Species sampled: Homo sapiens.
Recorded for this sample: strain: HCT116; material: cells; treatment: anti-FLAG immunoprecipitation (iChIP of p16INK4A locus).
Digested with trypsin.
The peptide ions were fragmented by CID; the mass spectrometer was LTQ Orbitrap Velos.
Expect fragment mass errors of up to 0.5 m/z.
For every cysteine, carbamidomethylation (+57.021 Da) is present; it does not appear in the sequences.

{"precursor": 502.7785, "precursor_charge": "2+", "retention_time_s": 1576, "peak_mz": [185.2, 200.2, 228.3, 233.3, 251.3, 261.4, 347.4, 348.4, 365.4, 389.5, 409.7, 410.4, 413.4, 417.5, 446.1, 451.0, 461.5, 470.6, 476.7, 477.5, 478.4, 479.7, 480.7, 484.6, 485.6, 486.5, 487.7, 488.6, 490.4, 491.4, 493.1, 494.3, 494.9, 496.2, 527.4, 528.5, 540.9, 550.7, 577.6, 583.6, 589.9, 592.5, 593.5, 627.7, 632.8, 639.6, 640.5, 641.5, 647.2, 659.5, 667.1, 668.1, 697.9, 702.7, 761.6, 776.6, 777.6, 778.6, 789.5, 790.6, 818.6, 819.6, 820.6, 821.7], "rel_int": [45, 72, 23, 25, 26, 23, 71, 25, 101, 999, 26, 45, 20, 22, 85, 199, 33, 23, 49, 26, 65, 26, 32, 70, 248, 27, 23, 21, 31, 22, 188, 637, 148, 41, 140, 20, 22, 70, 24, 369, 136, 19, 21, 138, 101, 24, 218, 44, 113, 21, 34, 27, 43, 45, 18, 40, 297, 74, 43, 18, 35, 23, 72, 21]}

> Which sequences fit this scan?
- NIHLNLDR[+10.0083] (secure, 99%)

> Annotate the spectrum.
- y1, 185.2
- a2, 200.2
- b2, 228.3
- b3, 365.4
- y6^2, 389.5
- y3, 413.4
- y7^2, 446.1
- b4, 478.4
- prec-18^2, 494.3
- y4, 527.4
- y4 13C, 528.5
- b5, 592.5
- y5, 640.5
- y5 13C, 641.5
- y6, 777.6
- y6 13C, 778.6
- b7, 820.6
- b7 13C, 821.7

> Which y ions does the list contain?
y1, y3, y4, y5, y6 and y7.

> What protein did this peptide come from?
RNA-binding protein 8A (RBM8A, Q9Y5S9), residues 101 to 108.

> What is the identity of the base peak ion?
The peak at m/z 389.5 is the ion y6^2, which here means the last 6 residues (HLNLDR), charge 2+.